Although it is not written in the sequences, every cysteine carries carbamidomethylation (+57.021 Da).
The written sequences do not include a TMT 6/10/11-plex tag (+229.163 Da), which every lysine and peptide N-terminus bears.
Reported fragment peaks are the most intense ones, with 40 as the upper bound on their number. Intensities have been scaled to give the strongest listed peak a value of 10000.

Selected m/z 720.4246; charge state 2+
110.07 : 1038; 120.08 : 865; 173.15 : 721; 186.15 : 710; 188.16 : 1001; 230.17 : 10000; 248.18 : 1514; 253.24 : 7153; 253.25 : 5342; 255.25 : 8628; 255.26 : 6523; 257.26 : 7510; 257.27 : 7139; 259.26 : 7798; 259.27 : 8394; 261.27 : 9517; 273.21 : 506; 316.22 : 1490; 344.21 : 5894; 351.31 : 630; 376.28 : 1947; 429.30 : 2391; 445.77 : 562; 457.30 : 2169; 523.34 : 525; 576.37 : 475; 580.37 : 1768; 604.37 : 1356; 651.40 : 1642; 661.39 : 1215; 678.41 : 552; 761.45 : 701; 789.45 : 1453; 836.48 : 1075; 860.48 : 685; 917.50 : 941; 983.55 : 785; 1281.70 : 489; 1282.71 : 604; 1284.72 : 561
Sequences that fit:
1) NIFGQAGFK 99%
PTMs: only the fixed ones
Formula: C62[13C]8H108N14[15N]2O16
Theoretical neutral mass: 1438.8338 Da
Mass error: +0.6 ppm
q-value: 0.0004
From protein: DnaJ homolog subfamily A member 3 (MGAL_10B015214, A0A8B6CJH6)
Species: Mytilus galloprovincialis
Observed mass: 1438.835 Da
Order not fixed by the main ion series: none
Labelled peaks:
immonium F: 120.08
cleaved tag: 230.17
a(1): 316.22
b(1): 344.21
y(1): 376.28
a(2): 429.30
b(2): 457.30
y(2): 523.34
a(3): 576.37
y(3): 580.37
b(3): 604.37
y(4): 651.40
b(4): 661.39
a(5): 761.45
b(5): 789.45
y(6): 836.48
b(6): 860.48
b(7): 917.50
y(7): 983.55

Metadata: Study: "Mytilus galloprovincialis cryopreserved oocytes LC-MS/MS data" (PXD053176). The biological source of the sample is Mytilus galloprovincialis. Sample details: material: oocytes; multiplexed conditions: seawater control, DMSO 1.5 M, ethylene glycol 1.5 M, each cryoprotectant with flash freezing or monitored slow freezing; fraction: 8. Digestion: trypsin. Spectrometer: LTQ Orbitrap Elite.